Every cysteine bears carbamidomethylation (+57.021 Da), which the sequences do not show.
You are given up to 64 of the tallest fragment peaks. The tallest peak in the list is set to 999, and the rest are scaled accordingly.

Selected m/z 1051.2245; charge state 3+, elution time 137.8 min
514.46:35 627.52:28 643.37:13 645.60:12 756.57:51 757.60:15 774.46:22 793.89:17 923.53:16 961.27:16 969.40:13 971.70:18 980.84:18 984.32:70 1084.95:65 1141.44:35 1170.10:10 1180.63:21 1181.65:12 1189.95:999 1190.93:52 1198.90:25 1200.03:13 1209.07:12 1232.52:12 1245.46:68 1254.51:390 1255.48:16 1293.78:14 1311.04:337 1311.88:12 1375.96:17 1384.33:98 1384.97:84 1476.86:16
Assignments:
- y9, 1198.90
- y16^2+, 984.32
- y18^2+ +SN, 1084.95
- y19^2+ +I, 1141.44
- y20^2+ +P, 1189.95
- y21^2+ +E, 1254.51
- y22^2+ +I, 1311.04
- y23^2+ +F, 1384.33
- b7, 774.46
- y21-H2O^2+, 1245.46
- b5-H2O, 514.46
- b6-H2O, 627.52
- b7-H2O, 756.57
- b7-H2O 13C, 757.60
- y9 13C, 1200.03
Leading candidate: TVALFIEPISNPQMIAIDVKPYYQLCK (fairly high, 90%)
PTMs: only the fixed ones
Chemical formula: C146H231N33O40S2
Theoretical neutral mass: 3150.6498 Da
Mass error: +0.6 ppm
Bonds covered: 8 of 26
Source protein: homocysteine desulfhydrase (NWMN_0351, A0A0H3KEB2)
Measured neutral mass: 3150.652 Da
Order not fixed by the main ion series: T1-L4, S10-N11, P12-D18, V19-K27

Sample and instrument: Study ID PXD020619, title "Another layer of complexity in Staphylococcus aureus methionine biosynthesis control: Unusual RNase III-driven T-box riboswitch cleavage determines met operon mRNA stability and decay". Species of origin: Staphylococcus aureus subsp. aureus str. Newman. Proteolysis: trypsin. Fragment ions were generated by CID. MS2 resolution: low (0.5 m/z tolerance).